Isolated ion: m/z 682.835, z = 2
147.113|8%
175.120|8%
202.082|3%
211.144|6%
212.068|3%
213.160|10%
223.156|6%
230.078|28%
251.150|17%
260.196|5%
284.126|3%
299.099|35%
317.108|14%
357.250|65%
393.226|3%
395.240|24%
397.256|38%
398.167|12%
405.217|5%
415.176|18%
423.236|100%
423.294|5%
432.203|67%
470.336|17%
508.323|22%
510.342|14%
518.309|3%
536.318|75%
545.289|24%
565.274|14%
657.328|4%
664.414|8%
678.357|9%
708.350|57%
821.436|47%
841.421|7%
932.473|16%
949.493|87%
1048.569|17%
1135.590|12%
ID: NDSVQLYIPC(+57.02)R, secure, 99%
Modifications: carbamidomethylation on C10
Chemical formula: C58H93N17O19S
Calculated mass: 1363.6554 Da
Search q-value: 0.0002
Precursor neutral mass: 1363.655 Da
Order taken from the database: N1-D2, P9-C10
Peak labels:
y1 175.120
a2 202.082
internal-IP 211.144
b2-H2O 212.068
b2 230.078
b3-H2O 299.099
b3 317.108
b4-H2O 398.167
internal-QLY 405.217
y3-NH3 415.176
y3 432.203
y4 545.289
b6 657.328
y5 708.350
y6 821.436
y7-NH3 932.473
y7 949.493
y8 1048.569
y9 1135.590

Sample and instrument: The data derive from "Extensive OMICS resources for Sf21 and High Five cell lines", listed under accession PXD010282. The study's record names Spodoptera frugiperda and Trichoplusia ni. Conditions of this sample: strain: High Five; material: cells; extract: tryptic peptides, high pH reversed-phase prefractionated; method: MaxQuant Andromeda peak list, HCD FTMS. Proteins were cut into peptides with trypsin. Processing: isotope clusters collapsed and converted to charge 1; other peaks left as measured.